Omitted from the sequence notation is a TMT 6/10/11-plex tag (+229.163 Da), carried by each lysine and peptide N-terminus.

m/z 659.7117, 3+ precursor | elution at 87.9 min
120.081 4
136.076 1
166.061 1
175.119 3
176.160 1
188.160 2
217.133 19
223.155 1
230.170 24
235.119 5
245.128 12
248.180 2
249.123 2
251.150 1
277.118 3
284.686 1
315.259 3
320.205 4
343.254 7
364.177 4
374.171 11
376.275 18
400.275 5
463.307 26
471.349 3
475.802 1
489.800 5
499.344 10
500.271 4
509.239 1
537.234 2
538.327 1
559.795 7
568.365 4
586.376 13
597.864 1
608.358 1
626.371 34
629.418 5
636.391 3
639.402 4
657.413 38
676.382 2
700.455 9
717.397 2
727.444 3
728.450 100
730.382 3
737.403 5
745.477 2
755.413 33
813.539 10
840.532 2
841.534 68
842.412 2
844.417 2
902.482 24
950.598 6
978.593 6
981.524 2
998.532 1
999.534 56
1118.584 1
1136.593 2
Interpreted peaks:
376.28: y1 +K
463.31: y2 +S
626.37: y3 +Y
755.41: y4 +E
902.48: y5 +F
999.53: y6 +P
500.27: y6++
1136.59: y7 +H
343.25: b1 +L
400.28: b2 +G
499.34: b3 +V
586.38: b4 +S
657.41: b5 +A
728.45: b6 +A
841.53: b7 +L
978.59: b8 +H
489.80: b8++
538.33: b9++ +P
676.38: b11++ +FE
223.16: y2-H2O++
608.36: y3-H2O
737.40: y4-H2O
981.52: y6-H2O
1118.58: y7-H2O
559.80: y7-H2O++
568.37: b4-H2O
639.40: b5-H2O
315.26: a1
471.35: a3
629.42: a5
700.46: a6
813.54: a7
950.60: a8
217.13: PF-CO internal
235.12: HP internal
245.13: PF internal
249.12: FE-CO internal
251.15: LH internal
277.12: FE internal
374.17: PFE internal
537.23: PFEY internal
120.08: imm. F
136.08: imm. Y
230.17: cleaved tag
Rank 1: LGVSAALHPFEYSK (prob. 99%)
Modifications: only the fixed ones | Formula: C87[13C]8H147N19[15N]2O24 | Monoisotopic mass: 1976.1137 Da | Precursor error: -0.2 ppm | Explained intensity: 94% | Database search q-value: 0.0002 | Source protein: LD43650p (Mtch, Q9V3Y4) | Residues: 25-38 | Measured neutral mass: 1976.113 Da | Order not fixed by the main ion series: none

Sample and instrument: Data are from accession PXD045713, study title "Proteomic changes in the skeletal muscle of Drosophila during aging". Taxon: Drosophila melanogaster. Sample conditions: run type: fraction series; strain: w1118; material: thorax (skeletal muscle), male; mixed conditions: age 1 week and 8 weeks; fraction: 9. The proteins underwent trypsin digestion. Fragmentation: HCD; instrument: Orbitrap Fusion.